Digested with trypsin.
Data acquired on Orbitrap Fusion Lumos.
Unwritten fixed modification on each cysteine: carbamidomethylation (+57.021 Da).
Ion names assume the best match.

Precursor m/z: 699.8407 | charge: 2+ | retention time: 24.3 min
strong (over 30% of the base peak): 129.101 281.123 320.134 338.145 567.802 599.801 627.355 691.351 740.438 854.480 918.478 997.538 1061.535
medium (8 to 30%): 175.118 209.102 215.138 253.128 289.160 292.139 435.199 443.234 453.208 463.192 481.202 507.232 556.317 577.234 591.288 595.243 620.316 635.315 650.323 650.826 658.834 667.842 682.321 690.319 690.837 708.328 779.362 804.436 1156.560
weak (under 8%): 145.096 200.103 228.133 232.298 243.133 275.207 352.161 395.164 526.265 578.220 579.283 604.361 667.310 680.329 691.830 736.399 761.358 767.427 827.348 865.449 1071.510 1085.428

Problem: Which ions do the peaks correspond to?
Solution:
  338.145 b3
  997.538 y9-CH4SO
  854.480 y8-CH4SO
  918.478 y8
  691.351 y6
  627.355 y6-CH4SO
  1061.535 y9
  320.134 b3-H2O
  740.438 y7-CH4SO
  281.123 int(HE(+14.02))
  599.801 y10 2+
  567.802 y10-CH4SO 2+
  443.234 y4-CH4SO
  804.436 y7
  556.317 y5-CH4SO
  481.202 b4
  577.234 b5-H2O
  507.232 y4
  690.319 b6-H2O
  620.316 y5
  708.328 b6
  667.842 precursor-CH4SO 2+
  779.362 b7
  209.102 int(AH)
  690.837 precursor-H2O 2+
  595.243 b5
  175.118 y1
  253.128 int(HE(+14.02)-CO)
  463.192 b4-H2O
  635.315 y11 2+
  289.160 y2
  453.208 a4
  591.288 y10-NH3 2+
  228.133 int(NL)
  761.358 b7-H2O
  578.220 b5-NH3
  395.164 int(HE(+14.02)N)
  352.161 int(AHE(+14.02))
  680.329 a6

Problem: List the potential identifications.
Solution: EAHE(+14.02)NLAIAM(+15.99)NR
Estimated probability: 90%

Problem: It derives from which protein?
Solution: Glutamate synthase [NADPH] large chain (Fjoh_2161, A5FHX7), residues 902 to 913.

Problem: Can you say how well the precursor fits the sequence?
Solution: m/z (calc) = 699.8434; error = -3.8 ppm.

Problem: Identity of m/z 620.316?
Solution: At m/z 620.316: y5, corresponding to the last 5 residues (IAMNR), charge 1+.

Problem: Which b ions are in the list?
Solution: b3, b4, b5, b6 and b7.